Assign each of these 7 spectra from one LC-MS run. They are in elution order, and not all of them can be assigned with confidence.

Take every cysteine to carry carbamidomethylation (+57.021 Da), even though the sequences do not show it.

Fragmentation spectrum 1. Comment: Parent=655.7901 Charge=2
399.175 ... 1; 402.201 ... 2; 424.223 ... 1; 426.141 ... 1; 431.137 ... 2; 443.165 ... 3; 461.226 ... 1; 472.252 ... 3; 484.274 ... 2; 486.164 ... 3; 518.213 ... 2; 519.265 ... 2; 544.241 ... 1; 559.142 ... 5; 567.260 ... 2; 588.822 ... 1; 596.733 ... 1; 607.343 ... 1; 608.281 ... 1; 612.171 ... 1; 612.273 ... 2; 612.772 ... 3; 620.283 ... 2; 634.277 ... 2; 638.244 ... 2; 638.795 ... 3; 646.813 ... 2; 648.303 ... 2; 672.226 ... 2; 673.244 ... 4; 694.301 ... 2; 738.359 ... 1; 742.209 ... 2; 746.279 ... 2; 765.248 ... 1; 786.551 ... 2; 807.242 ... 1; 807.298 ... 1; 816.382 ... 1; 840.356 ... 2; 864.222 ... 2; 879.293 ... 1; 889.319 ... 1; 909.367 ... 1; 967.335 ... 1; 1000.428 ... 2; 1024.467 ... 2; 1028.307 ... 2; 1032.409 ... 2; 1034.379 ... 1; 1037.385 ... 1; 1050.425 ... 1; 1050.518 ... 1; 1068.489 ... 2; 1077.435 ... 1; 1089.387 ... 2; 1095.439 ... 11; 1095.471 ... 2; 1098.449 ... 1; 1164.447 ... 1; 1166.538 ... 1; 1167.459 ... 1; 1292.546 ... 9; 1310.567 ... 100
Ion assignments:
ion	m/z
y3	424.223
y6	909.367
y8	1095.439
y9^2+	612.273
b4	402.201
b8	1050.425
b9	1164.447
y8-18	1077.435
b8-18	1032.409
p	1310.567
y9^2+ isotope	612.772
Assignment: SKADY(+79.97)ELYNK (confidence 0.50) or SKADYELY(+79.97)NK (confidence 0.40)
Positional isomers that this scan does not fully resolve.

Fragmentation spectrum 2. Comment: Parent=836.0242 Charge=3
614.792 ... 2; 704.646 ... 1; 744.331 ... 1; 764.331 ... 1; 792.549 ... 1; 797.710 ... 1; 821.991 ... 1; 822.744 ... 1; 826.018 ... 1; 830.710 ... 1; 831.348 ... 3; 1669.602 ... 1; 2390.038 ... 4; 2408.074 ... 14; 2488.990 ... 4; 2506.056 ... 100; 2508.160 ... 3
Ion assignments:
ion	m/z
y10^2+	614.792
p	2506.056
Assignment: VTVSS(+79.97)DHEEVDNPEEKPEEEK (confidence 0.25) or VTVS(+79.97)SDHEEVDNPEEKPEEEK (confidence 0.25) or VT(+79.97)VSSDHEEVDNPEEKPEEEK (confidence 0.10)
Positional isomers that this scan does not fully resolve.

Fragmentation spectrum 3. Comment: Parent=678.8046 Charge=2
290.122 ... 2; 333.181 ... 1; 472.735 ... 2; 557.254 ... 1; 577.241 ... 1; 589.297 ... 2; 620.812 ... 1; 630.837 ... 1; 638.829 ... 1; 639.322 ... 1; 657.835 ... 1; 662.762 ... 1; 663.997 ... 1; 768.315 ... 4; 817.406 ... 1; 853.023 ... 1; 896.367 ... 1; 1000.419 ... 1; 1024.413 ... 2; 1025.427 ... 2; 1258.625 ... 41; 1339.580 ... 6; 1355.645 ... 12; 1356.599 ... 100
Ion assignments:
ion	m/z
y3	333.181
y5	589.297
y8	1000.419
b6	768.315
b7	896.367
b8	1024.413
b5-98	557.254
p	1356.599
Assignment: RAES(+79.97)MLQQADK (confidence 0.90)
Theoretical neutral mass: 1355.5905 Da
Error: +3.1 ppm
Intensity explained: 60%
Bond coverage: 4 of 10
Residues whose order the peaks leave open: R1-E3, S4-L6, A9-K11

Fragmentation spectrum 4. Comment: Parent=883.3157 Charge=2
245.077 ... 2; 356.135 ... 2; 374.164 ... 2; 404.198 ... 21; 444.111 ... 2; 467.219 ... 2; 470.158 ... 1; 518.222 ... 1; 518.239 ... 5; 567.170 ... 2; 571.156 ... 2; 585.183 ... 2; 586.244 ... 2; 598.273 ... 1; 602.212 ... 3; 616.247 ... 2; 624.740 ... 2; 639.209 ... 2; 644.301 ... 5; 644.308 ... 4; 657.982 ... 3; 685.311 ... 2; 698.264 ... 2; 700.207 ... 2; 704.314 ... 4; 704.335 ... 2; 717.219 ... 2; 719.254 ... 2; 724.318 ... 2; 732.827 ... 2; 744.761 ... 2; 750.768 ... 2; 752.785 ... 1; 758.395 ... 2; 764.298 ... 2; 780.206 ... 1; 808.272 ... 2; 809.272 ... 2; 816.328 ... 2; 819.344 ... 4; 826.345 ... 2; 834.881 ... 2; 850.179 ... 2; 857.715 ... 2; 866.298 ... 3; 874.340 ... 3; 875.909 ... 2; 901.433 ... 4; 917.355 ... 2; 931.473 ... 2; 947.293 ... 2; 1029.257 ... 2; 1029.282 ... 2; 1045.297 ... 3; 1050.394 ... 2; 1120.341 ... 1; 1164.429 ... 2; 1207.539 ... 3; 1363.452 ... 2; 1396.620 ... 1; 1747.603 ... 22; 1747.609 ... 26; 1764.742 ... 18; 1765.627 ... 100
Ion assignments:
ion	m/z
y3	404.198
y4	518.239
y5	704.314
y6	819.344
y9	1164.429
b5	602.212
b6	717.219
b8	947.293
y7-17	917.355
b4-17	470.158
b5-17	585.183
b6-17	700.207
b9-17	1045.297
p	1765.627
Assignment: QDENDDDDDWNPCK (confidence 0.90)
Theoretical neutral mass: 1764.6169 Da
Error: -0.1 ppm
Intensity explained: 49%
Bond coverage: 6 of 13
Residues whose order the peaks leave open: Q1-D5, P12-K14

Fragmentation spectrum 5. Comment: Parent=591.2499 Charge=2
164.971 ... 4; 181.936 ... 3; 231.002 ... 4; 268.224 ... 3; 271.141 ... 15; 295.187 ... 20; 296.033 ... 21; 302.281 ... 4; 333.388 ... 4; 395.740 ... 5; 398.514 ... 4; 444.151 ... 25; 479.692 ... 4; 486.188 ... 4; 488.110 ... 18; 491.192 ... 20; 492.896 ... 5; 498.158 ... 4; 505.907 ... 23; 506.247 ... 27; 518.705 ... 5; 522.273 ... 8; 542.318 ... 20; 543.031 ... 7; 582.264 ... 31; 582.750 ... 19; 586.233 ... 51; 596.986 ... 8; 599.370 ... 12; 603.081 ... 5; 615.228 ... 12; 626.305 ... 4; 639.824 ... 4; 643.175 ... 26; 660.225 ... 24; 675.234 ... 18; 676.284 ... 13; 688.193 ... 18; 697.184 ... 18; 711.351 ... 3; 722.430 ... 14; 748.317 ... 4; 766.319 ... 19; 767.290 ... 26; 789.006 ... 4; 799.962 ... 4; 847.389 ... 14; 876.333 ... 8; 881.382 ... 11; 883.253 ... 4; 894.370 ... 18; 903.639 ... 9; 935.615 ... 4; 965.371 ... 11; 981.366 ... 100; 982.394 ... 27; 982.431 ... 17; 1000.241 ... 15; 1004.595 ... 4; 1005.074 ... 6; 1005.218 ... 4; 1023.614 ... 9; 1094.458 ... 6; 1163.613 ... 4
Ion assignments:
ion	m/z
y4	522.273
y7	981.366
y7^2+	491.192
y8	1094.458
b5	660.225
y6-18	876.333
Assignment: SLSEY(+79.97)NNFK (confidence 0.90)
Theoretical neutral mass: 1180.4802 Da
Error: +4.3 ppm
Intensity explained: 19%
Bond coverage: 3 of 8
Residues whose order the peaks leave open: S3-Y5, N6-K9

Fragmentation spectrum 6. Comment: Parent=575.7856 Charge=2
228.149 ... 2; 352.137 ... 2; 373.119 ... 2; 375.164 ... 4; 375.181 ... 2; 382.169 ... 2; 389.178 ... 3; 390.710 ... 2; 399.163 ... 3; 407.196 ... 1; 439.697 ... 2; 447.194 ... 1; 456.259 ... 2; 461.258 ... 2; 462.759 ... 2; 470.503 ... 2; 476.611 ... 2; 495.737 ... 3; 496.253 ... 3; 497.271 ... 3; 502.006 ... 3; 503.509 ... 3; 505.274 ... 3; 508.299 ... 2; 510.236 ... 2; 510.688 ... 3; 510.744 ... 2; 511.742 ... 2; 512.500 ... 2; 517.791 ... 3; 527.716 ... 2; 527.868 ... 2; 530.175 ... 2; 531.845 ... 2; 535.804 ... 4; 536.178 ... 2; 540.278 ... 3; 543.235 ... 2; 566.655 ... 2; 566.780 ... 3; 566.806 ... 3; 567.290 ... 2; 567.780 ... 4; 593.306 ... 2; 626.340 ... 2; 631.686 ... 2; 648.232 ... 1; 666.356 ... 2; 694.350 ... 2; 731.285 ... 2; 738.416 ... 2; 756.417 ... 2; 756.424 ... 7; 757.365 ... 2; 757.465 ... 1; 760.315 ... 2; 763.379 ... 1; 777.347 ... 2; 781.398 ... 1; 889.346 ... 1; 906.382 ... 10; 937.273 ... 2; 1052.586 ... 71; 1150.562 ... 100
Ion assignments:
ion	m/z
y6	756.424
b2	228.149
b6	777.347
b6^2+	389.178
b7	906.382
b8^2+	510.236
y6-18	738.416
b6-17	760.315
b7-17	889.346
p-18^2+	566.780
p	1150.562
Assignment: ARS(+79.97)PREEIL (confidence 0.90)
Theoretical neutral mass: 1149.5543 Da
Error: +2.0 ppm
Intensity explained: 42%
Bond coverage: 5 of 8
Residues whose order the peaks leave open: A1-R2, P4-E6

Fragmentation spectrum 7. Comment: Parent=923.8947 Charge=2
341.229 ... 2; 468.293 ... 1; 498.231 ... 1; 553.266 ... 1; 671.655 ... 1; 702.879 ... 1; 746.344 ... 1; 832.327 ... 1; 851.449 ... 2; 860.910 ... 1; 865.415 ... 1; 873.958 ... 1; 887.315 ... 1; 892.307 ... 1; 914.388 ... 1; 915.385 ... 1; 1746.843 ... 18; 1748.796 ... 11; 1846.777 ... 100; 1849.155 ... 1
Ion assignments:
ion	m/z
y4	553.266
b3	341.229
p-17^2+	915.385
p	1846.777
Assignment: ALRS(+79.97)DSY(+79.97)VELSQYR (confidence 0.20) or ALRSDS(+79.97)Y(+79.97)VELSQYR (confidence 0.20) or ALRS(+79.97)DS(+79.97)YVELSQYR (confidence 0.05)
Positional isomers that this scan does not fully resolve.

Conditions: The sample was sourced from Homo sapiens. Conditions of this sample: strain: HEK293T; material: cell lysate; extract: TiO2 phosphopeptide enrichment. Proteolysis was carried out with trypsin.